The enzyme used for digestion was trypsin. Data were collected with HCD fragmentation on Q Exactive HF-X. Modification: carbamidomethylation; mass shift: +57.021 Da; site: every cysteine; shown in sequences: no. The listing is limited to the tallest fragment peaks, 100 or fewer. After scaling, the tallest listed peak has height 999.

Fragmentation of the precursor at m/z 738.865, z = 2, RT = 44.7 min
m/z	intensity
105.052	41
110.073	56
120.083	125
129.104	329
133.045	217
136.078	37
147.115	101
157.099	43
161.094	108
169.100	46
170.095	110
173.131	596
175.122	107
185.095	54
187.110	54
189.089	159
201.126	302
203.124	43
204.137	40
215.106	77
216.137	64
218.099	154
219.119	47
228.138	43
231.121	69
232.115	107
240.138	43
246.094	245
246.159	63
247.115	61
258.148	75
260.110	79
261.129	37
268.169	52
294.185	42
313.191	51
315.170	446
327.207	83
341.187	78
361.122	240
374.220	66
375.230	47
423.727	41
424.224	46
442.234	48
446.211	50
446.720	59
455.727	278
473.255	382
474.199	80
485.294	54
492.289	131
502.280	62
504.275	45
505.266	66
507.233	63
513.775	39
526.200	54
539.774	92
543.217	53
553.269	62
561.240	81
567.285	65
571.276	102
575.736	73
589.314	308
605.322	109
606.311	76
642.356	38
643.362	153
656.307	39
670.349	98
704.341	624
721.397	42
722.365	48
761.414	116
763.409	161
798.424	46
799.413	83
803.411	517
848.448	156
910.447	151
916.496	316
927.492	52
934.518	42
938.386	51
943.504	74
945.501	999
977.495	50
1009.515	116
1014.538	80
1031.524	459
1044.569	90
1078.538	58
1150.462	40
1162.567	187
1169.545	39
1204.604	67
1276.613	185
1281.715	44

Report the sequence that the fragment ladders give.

Precursor m/z = 738.865, charge = 2+, neutral mass = 1475.715 Da.

y series, read from the C-terminus, beginning at water plus a proton (19.018):
y1 175.122: +156.104 = R
y2 246.159: +71.037 = A
y3 374.220: +128.061 = Q
y4 502.280: +128.060 = Q
y5 589.314: +87.034 = S
y6 704.341: +115.027 = D
y7 803.411: +99.070 = V
y8 916.496: +113.085 = L/I
y9 1031.524: +115.028 = D
y10 1162.567: +131.043 = M
y11 1276.613: +114.046 = N
How far from the last y ion to MH+? 200.11 = a gap that could be L/I + S, or T + V

b series, read from the N-terminus, starting from a proton (1.007):
b2 201.126: +200.119 = a gap that could be L/I + S, or T + V
b3 315.170: +114.044 = N
b4 446.211: +131.041 = M
b5 561.240: +115.029 = D

Together the steps give (200.119 Da)NMDLVDSQQAR, with each open stretch written as its mass. Read L as L or I.

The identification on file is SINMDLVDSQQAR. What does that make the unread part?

SI accounts for the 200.119 gap (calc. 200.116).
The whole peptide comes to 1475.704 Da, against 1475.715 measured.

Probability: 0.90
Assignments: 173.131: a2+, 175.122: y1+, 201.126: b2+, 246.159: y2+, 315.170: b3+, 361.122: int NMD, 374.220: y3+, 446.211: b4+, 502.280: y4+, 561.240: b5+, 589.314: y5+, 704.341: y6+, 803.411: y7+, 916.496: y8+, 1031.524: y9+, 1162.567: y10+, 1276.613: y11+
Probable co-eluting peptide: TSSKPYVM(+15.99)VCVPSGVTEVEK [z=3] - 147.115: y1+, 189.089: b2+, 375.230: y3+, 504.275: y4+, 605.322: y5+, 761.414: y7+, 763.409: b7+, 848.448: y8+, 910.447: b8+, 945.501: y9+, 1009.515: b9+, 1044.569: y10+, 1169.545: b10+, 1204.604: y11+